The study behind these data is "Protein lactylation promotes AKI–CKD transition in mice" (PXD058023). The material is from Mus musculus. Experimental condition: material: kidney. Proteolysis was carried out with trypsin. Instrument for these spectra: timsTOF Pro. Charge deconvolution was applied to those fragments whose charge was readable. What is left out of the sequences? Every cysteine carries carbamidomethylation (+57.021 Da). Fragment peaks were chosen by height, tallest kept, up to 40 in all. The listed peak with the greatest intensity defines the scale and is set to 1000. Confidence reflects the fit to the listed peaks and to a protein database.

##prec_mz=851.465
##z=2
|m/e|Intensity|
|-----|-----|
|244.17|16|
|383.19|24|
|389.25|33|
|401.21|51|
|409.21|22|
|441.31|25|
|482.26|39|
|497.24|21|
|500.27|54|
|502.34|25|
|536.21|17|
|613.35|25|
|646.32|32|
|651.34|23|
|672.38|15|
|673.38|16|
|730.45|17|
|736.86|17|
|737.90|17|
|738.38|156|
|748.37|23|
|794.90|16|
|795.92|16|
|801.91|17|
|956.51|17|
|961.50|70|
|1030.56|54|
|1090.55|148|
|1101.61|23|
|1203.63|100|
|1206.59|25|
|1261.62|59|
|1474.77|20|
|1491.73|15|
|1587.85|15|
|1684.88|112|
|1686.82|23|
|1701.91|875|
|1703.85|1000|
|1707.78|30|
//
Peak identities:
389.25 → y3+
441.31 → b3+
502.34 → y4+
672.38 → b5+
730.45 → y6+
738.38 → y12++
956.51 → y8-NH3+
1030.56 → y9+
1101.61 → y10+
1261.62 → y11+
Call: ILK[hydroxyisobutyryl]CAGNEDIITLR [0.40]